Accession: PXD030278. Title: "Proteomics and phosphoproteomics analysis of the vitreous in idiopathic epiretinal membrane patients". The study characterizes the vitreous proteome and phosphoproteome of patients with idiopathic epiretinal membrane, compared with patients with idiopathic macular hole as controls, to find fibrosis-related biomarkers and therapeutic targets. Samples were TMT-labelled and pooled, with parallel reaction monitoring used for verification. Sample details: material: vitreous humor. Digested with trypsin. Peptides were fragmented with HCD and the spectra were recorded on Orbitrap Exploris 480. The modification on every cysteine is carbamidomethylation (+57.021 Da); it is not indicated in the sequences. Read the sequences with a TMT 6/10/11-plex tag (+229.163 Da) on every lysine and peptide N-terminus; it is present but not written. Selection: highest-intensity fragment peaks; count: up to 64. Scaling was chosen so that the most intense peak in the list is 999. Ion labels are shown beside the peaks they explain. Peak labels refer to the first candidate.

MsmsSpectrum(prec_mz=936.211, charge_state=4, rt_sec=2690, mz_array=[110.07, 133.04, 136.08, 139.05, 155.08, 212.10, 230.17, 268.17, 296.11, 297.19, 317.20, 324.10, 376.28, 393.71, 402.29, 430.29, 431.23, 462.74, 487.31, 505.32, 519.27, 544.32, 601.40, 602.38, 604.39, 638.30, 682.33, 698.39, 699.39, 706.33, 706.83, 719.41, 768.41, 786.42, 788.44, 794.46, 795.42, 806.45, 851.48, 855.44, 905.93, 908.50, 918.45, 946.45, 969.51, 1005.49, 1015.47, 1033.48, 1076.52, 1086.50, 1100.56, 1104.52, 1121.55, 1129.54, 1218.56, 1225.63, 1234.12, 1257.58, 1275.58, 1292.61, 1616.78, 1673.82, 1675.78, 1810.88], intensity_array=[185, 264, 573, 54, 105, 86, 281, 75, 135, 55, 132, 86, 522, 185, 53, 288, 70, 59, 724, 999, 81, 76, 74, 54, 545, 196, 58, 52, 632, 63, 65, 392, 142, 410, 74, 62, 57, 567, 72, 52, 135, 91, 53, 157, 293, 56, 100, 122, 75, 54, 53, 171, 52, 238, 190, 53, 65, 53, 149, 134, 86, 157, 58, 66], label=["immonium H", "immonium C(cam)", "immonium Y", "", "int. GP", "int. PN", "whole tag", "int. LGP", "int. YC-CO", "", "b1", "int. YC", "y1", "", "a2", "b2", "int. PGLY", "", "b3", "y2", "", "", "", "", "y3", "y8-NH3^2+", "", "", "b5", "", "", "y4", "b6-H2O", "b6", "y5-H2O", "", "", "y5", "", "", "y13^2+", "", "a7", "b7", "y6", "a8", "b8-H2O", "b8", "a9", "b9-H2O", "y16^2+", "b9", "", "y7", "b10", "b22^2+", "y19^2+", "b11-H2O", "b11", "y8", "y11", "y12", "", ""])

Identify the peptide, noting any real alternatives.
SLGPN[Deamidated]SCSANGPGLYLIHGPNLYCYSDVEK
Confidence: 0.95
Not ruled out: -

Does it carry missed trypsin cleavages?
Count: 0.